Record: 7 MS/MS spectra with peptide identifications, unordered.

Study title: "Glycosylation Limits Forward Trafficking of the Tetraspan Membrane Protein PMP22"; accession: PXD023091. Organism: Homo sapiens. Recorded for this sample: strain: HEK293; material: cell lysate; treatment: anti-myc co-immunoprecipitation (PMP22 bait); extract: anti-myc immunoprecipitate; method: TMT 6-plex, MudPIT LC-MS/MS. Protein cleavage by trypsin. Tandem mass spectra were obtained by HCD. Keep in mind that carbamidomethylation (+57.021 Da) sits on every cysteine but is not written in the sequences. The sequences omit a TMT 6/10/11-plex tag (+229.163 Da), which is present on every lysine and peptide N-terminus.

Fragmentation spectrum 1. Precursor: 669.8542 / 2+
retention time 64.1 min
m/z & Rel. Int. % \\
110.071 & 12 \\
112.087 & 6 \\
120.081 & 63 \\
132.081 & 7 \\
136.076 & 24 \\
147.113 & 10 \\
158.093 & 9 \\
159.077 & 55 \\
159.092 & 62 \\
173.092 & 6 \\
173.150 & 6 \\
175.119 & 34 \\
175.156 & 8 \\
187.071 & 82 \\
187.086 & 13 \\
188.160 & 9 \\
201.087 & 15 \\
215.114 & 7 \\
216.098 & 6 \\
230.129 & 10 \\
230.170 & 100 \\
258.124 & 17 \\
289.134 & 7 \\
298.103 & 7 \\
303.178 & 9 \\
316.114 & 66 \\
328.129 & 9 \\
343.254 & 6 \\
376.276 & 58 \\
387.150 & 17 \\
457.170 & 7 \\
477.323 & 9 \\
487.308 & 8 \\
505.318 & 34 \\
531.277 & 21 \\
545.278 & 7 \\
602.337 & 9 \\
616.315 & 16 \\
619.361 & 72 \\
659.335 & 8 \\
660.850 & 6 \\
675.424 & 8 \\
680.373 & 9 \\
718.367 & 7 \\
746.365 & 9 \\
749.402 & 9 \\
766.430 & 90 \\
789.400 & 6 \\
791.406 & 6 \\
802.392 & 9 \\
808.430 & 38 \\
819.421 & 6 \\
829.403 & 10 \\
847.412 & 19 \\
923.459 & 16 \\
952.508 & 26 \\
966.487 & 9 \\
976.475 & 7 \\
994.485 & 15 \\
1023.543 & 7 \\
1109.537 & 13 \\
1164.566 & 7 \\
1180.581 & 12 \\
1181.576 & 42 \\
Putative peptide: WDQSTFIGR
Confidence: fairly confident
Competing matches: WDQSTFLGR [doubtful]
The I/L forms fit the peaks equally well.
What each peak is, taking the likeliest candidate:
m/z 175.119: y1
m/z 680.373: y6
m/z 808.430: y7
m/z 923.459: y8
m/z 531.277: b2
m/z 659.335: b3
m/z 746.365: b4
m/z 847.412: b5
m/z 994.485: b6
m/z 158.093: y1-NH3
m/z 215.114: y2-NH3
m/z 791.406: y7-NH3
m/z 829.403: b5-H2O
m/z 976.475: b6-H2O
m/z 819.421: a5
m/z 966.487: a6
m/z 660.850: precursor-H2O++
m/z 112.087: imm(R-NH3)
m/z 120.081: imm(F)
m/z 159.092: imm(W)
m/z 230.170: whole tag

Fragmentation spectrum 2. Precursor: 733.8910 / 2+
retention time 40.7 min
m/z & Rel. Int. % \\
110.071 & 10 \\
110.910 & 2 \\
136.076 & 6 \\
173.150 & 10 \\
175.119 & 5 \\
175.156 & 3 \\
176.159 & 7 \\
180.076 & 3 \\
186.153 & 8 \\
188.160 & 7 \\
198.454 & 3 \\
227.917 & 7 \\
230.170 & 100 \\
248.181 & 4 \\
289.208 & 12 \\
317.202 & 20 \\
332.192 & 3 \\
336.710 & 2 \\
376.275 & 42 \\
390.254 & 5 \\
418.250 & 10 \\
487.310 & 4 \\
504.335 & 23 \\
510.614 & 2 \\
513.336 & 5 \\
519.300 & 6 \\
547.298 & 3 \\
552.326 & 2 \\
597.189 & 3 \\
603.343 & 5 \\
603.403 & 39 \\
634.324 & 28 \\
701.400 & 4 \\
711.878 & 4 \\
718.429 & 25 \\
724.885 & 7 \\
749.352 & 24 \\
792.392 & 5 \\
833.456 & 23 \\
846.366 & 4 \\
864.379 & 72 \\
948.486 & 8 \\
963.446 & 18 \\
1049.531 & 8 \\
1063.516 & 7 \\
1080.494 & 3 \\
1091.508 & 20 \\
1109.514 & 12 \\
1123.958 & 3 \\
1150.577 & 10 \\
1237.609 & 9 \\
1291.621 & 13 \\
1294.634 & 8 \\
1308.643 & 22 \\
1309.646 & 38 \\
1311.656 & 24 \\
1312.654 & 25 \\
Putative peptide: STTDDDVQK
Confidence: confident
What each peak is:
m/z 376.275: y1
m/z 504.335: y2
m/z 603.403: y3
m/z 718.429: y4
m/z 833.456: y5
m/z 948.486: y6
m/z 1049.531: y7
m/z 1150.577: y8
m/z 317.202: b1
m/z 418.250: b2
m/z 519.300: b3
m/z 634.324: b4
m/z 749.352: b5
m/z 864.379: b6
m/z 963.446: b7
m/z 1091.508: b8
m/z 487.310: y2-NH3
m/z 701.400: y4-NH3
m/z 846.366: b6-H2O
m/z 289.208: a1
m/z 390.254: a2
m/z 1063.516: a8
m/z 724.885: precursor-H2O++
m/z 230.170: whole tag

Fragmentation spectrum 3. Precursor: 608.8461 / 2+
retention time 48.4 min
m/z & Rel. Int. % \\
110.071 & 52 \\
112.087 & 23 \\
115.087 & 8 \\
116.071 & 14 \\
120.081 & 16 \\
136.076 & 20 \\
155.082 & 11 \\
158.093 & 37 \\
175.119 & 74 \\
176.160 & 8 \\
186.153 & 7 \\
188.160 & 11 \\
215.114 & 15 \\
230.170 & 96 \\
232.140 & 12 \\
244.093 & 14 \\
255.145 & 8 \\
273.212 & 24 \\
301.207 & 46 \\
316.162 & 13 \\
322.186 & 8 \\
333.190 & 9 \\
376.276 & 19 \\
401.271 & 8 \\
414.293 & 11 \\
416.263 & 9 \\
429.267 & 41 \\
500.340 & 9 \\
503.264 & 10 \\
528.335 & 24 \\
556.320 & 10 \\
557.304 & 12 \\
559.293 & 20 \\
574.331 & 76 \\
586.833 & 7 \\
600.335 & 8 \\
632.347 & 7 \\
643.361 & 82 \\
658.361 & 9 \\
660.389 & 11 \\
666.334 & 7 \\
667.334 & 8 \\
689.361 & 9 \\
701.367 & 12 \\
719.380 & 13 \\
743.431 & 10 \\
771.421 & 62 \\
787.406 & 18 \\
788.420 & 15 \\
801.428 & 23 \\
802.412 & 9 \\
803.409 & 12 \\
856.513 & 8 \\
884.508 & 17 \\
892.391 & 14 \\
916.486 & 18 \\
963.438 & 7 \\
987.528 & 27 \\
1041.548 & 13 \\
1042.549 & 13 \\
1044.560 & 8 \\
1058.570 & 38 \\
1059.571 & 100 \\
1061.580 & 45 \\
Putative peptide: AQVDQLTGR
Confidence: confident
What each peak is:
m/z 175.119: y1
m/z 232.140: y2
m/z 333.190: y3
m/z 574.331: y5
m/z 689.361: y6
m/z 788.420: y7
m/z 916.486: y8
m/z 301.207: b1
m/z 429.267: b2
m/z 528.335: b3
m/z 643.361: b4
m/z 771.421: b5
m/z 884.508: b6
m/z 158.093: y1-NH3
m/z 215.114: y2-NH3
m/z 316.162: y3-NH3
m/z 556.320: y5-H2O
m/z 557.304: y5-NH3
m/z 273.212: a1
m/z 401.271: a2
m/z 500.340: a3
m/z 856.513: a6
m/z 600.335: precursor-NH3++
m/z 244.093: int(DQ)
m/z 112.087: imm(R-NH3)
m/z 230.170: whole tag

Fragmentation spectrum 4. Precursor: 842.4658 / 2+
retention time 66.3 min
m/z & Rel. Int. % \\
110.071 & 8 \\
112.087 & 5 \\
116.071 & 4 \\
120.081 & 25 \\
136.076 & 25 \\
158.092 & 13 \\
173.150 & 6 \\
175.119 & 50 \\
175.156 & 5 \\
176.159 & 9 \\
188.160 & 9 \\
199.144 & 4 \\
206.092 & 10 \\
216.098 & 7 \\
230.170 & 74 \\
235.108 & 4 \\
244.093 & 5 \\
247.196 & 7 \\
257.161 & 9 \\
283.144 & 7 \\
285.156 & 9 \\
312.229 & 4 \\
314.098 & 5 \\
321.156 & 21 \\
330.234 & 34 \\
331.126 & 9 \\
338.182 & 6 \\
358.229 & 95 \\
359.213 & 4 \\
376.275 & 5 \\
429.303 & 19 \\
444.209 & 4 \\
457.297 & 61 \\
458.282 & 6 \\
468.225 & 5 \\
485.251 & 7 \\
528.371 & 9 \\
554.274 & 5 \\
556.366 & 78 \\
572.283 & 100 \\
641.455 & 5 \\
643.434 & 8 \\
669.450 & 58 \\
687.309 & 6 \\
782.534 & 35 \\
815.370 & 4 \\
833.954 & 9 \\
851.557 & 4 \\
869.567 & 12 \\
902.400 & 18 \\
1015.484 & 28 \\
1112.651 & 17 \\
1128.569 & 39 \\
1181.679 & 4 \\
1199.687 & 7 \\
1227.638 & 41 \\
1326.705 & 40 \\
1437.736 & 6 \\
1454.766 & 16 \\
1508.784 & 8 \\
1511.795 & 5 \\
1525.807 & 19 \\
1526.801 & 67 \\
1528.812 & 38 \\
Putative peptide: QVVILSQDSFYR
Confidence: confident
What each peak is:
m/z 175.119: y1
m/z 338.182: y2
m/z 485.251: y3
m/z 572.283: y4
m/z 687.309: y5
m/z 815.370: y6
m/z 902.400: y7
m/z 1015.484: y8
m/z 1128.569: y9
m/z 1227.638: y10
m/z 1326.705: y11
m/z 358.229: b1
m/z 457.297: b2
m/z 556.366: b3
m/z 669.450: b4
m/z 782.534: b5
m/z 869.567: b6
m/z 1112.651: b8
m/z 1199.687: b9
m/z 158.092: y1-NH3
m/z 321.156: y2-NH3
m/z 468.225: y3-NH3
m/z 554.274: y4-H2O
m/z 851.557: b6-H2O
m/z 1181.679: b9-H2O
m/z 330.234: a1
m/z 429.303: a2
m/z 528.371: a3
m/z 641.455: a4
m/z 833.954: precursor-NH3++
m/z 199.144: int(VV)
m/z 216.098: int(SQ)
m/z 235.108: int(SF)
m/z 244.093: int(QD)
m/z 312.229: int(VVI)
m/z 331.126: int(SQD)
m/z 444.209: int(LSQD)
m/z 112.087: imm(R-NH3)
m/z 120.081: imm(F)
m/z 136.076: imm(Y)
m/z 230.170: whole tag

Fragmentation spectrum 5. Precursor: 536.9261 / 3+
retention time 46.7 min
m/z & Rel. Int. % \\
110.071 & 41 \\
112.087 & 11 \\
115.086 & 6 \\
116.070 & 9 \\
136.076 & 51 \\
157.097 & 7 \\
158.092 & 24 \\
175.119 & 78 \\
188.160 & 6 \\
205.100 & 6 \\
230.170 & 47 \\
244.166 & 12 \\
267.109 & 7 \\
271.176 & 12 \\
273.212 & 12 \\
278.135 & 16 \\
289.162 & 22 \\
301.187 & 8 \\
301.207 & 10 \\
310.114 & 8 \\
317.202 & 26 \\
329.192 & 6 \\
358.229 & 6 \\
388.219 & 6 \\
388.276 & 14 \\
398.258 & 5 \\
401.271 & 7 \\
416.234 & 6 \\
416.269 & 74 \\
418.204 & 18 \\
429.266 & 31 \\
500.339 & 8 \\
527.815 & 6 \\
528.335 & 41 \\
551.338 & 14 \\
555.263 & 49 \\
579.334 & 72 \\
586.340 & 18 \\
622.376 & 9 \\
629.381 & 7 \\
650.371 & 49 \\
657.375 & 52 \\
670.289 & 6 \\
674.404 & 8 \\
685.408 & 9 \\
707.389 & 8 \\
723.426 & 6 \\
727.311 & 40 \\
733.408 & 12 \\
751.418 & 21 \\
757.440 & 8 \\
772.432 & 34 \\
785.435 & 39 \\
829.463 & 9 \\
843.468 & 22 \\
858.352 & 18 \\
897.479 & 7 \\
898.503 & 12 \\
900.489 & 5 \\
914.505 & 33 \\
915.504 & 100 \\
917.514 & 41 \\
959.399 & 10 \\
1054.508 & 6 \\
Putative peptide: SVYATMGDHENR
Confidence: confident
What each peak is:
m/z 175.119: y1
m/z 289.162: y2
m/z 418.204: y3
m/z 555.263: y4
m/z 278.135: y4++
m/z 670.289: y5
m/z 727.311: y6
m/z 858.352: y7
m/z 959.399: y8
m/z 317.202: b1
m/z 416.269: b2
m/z 579.334: b3
m/z 650.371: b4
m/z 751.418: b5
m/z 1054.508: b8
m/z 158.092: y1-NH3
m/z 398.258: b2-H2O
m/z 733.408: b5-H2O
m/z 388.276: a2
m/z 551.338: a3
m/z 622.376: a4
m/z 723.426: a5
m/z 267.109: int(HE)
m/z 310.114: int(GDH)
m/z 110.071: imm(H)
m/z 112.087: imm(R-NH3)
m/z 136.076: imm(Y)
m/z 230.170: whole tag

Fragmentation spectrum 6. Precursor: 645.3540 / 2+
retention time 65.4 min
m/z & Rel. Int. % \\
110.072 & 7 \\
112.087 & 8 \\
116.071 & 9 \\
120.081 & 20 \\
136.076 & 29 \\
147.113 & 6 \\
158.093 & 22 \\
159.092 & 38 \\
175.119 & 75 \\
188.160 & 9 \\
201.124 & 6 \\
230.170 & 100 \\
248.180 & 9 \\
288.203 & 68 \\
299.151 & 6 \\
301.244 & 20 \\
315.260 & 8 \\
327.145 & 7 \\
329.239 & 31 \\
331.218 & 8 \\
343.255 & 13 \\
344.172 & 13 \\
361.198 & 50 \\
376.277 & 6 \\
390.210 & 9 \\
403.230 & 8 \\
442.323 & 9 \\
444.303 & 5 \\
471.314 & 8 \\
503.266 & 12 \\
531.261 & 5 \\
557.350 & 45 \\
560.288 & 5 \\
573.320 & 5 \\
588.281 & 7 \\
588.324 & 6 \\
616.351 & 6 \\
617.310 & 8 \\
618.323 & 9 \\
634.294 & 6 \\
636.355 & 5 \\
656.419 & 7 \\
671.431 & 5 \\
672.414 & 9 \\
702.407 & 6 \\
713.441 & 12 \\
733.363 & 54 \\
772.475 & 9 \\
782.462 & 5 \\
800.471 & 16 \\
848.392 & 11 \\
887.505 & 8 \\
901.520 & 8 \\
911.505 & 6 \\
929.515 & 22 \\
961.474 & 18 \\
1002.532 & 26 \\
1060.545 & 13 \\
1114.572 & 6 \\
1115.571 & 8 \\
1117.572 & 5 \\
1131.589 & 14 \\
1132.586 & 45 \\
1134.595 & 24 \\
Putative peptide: VIDVGSEWR
Confidence: confident
What each peak is:
m/z 175.119: y1
m/z 361.198: y2
m/z 634.294: y5
m/z 733.363: y6
m/z 848.392: y7
m/z 961.474: y8
m/z 329.239: b1
m/z 442.323: b2
m/z 557.350: b3
m/z 656.419: b4
m/z 713.441: b5
m/z 800.471: b6
m/z 929.515: b7
m/z 158.093: y1-NH3
m/z 344.172: y2-NH3
m/z 782.462: b6-H2O
m/z 911.505: b7-H2O
m/z 301.244: a1
m/z 772.475: a6
m/z 901.520: a7
m/z 636.355: precursor-H2O++
m/z 112.087: imm(R-NH3)
m/z 159.092: imm(W)
m/z 230.170: whole tag

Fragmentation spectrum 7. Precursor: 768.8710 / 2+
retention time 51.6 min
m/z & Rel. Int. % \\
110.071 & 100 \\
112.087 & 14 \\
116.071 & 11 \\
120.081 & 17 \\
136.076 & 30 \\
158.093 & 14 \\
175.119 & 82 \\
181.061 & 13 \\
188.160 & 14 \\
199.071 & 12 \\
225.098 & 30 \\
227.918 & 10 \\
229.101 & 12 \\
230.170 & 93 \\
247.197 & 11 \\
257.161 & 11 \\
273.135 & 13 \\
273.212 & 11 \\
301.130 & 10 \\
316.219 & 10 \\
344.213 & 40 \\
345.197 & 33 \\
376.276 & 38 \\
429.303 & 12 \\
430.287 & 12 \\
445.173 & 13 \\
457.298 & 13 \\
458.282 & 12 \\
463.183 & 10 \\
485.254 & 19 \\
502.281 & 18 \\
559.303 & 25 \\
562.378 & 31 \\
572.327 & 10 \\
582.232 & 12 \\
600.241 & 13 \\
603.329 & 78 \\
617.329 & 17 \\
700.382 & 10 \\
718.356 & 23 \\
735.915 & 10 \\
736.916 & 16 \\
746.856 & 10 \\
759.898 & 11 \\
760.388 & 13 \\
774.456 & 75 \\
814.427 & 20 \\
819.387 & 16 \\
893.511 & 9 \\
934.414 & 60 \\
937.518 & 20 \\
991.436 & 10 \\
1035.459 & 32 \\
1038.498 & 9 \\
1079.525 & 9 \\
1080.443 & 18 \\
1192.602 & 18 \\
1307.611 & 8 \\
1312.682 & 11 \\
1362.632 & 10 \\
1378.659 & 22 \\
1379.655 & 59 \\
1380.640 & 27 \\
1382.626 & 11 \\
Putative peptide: NLCSDDTPMVR
Confidence: confident
What each peak is:
m/z 175.119: y1
m/z 502.281: y4
m/z 603.329: y5
m/z 718.356: y6
m/z 1080.443: y9
m/z 344.213: b1
m/z 457.298: b2
m/z 617.329: b3
m/z 819.387: b5
m/z 934.414: b6
m/z 1035.459: b7
m/z 1362.632: b10
m/z 158.093: y1-NH3
m/z 257.161: y2-NH3
m/z 485.254: y4-NH3
m/z 316.219: a1
m/z 429.303: a2
m/z 445.173: int(DTPM)
m/z 112.087: imm(R-NH3)
m/z 230.170: whole tag